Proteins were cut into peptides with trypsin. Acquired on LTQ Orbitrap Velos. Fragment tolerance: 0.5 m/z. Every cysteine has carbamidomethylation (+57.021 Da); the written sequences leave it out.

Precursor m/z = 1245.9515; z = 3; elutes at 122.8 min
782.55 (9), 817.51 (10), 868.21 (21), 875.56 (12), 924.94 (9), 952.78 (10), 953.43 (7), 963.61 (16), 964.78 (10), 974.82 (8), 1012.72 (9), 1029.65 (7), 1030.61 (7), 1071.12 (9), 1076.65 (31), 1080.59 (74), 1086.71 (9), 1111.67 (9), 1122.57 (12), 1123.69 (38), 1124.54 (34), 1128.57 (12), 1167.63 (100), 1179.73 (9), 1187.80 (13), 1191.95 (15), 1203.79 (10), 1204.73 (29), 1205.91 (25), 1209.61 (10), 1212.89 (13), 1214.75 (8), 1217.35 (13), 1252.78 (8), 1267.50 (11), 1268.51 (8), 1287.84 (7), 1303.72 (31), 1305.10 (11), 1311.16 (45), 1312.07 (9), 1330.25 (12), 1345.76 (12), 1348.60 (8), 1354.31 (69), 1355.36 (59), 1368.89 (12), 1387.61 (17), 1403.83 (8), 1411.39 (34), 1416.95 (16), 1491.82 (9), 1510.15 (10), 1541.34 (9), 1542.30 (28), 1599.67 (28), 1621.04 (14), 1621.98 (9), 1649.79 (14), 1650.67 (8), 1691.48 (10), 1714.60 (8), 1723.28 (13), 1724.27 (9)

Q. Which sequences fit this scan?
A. YQM[Oxidation]TDNM[Oxidation]ISSTVSSPSAGILGFLVQIETDTLKEK (99%)

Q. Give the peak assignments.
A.
mz,ion
782.55,y13++
817.51,y7-NH3
952.78,y17++
963.61,y8
964.78,y8 13C
1029.65,b8
1076.65,y9
1080.59,y20++
1123.69,y21++
1191.95,y33+++
1204.73,y10
1205.91,y10 13C
1267.50,y24++
1303.72,y11
1311.16,y25++
1354.31,y26++
1416.95,y12
1541.34,y29++
1621.04,y14
1621.98,y14 13C
1723.28,y32++